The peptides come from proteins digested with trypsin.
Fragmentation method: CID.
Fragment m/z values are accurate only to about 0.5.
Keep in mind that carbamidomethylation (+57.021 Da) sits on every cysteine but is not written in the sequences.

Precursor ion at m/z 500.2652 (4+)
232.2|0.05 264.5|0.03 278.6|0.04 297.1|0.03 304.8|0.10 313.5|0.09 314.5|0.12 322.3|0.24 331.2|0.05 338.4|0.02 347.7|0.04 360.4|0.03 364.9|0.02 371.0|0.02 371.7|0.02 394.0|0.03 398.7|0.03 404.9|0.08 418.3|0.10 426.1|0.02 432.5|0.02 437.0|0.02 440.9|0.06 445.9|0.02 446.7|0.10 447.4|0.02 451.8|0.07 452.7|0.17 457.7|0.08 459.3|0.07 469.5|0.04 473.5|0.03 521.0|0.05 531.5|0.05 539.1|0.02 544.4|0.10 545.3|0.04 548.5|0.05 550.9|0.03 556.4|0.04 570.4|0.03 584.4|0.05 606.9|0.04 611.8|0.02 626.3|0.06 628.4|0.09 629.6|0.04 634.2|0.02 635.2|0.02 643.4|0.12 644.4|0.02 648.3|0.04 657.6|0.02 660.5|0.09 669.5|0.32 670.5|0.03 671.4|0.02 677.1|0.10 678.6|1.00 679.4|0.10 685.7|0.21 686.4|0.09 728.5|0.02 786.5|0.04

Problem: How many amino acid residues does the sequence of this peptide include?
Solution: The peptide has 19 residues.

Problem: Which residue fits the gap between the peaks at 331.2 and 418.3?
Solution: The residue matching the gap of 87.1 is serine (S), residue mass 87.0.

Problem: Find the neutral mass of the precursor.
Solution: 1997.032 Da [(m/z − 1.00728) × 4].

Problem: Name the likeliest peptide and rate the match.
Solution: VKGRSDPYHATTGPLSPSK - firm

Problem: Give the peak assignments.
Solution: 331.2 -> y3; 418.3 -> y4; 628.4 -> y6; 786.5 -> y8; 678.6 -> y13(2+); 643.4 -> b6; 322.3 -> b6(2+); 669.5 -> y13-H2O(2+); 677.1 -> b13-H2O(2+); 452.7 -> y13(3+) or b8(2+); 685.7 -> b13(2+) or y7; 629.6 -> y6+i; 644.4 -> b6+i

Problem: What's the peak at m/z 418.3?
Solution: The m/z 418.3 peak is y4, meaning the last 4 residues (SPSK), charge 1+.

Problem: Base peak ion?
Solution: m/z 678.6 corresponds to y13(2+), i.e. the last 13 residues (PYHATTGPLSPSK), charge 2+.

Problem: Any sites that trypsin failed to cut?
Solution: It contains 2, located after K2 and R4.

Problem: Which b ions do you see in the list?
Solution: b6.